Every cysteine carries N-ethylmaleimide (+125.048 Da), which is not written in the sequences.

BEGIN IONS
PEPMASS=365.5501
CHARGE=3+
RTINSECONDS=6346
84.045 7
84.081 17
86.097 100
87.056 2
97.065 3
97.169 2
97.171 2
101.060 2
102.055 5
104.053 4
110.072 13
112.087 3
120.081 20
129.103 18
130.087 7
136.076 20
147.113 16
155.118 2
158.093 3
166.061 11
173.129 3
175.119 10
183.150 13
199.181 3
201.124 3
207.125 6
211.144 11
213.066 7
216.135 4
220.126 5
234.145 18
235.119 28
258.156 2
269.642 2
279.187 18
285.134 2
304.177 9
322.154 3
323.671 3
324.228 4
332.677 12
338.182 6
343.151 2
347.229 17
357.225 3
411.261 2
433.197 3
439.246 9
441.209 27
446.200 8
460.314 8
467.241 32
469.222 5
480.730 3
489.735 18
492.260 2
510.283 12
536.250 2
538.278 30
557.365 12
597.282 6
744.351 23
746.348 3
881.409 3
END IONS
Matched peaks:
147.113 → y1 +K
234.145 → y2 +S
347.229 → y3 +L
460.314 → y4 +I
557.365 → y5 +P
279.187 → y5 2+
304.177 → b2 +RF
467.241 → b3 +Y
538.278 → b4 +A
269.642 → b4 2+
129.103 → y1-H2O
130.087 → y1-NH3
216.135 → y2-H2O
439.246 → a3
510.283 → a4
173.129 → internal-LS-CO
201.124 → internal-LS
324.228 → internal-PIL
411.261 → internal-PILS
84.081 → imm K-NH3
86.097 → imm L/I
112.087 → imm R-NH3
120.081 → imm F
136.076 → imm Y
Peptide: RFYAPILSK (0.99)
Modified residues: none
Chemical formula: C53H83N13O12
Calculated mass: 1093.6284 Da
Matched intensity: 58%
Bond coverage: 7 of 8
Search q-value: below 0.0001
From protein: Exportin-1 (emb, Q9TVM2)
Taxon: Drosophila melanogaster
Likely co-fragmented peptide: LPHFQMYR (3+), giving y1 175.119, b2 211.144, y2 338.182, y3 469.222, y4 597.282, y5 744.351, y6 881.409

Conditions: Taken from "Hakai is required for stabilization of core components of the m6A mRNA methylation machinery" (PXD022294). In terms of species, the sample is from Drosophila melanogaster. Sample details: strain: S2R+; material: cells; genotype: control knockdown (lacZ dsRNA). The sample was digested using trypsin. These are HCD spectra acquired on Q Exactive Plus.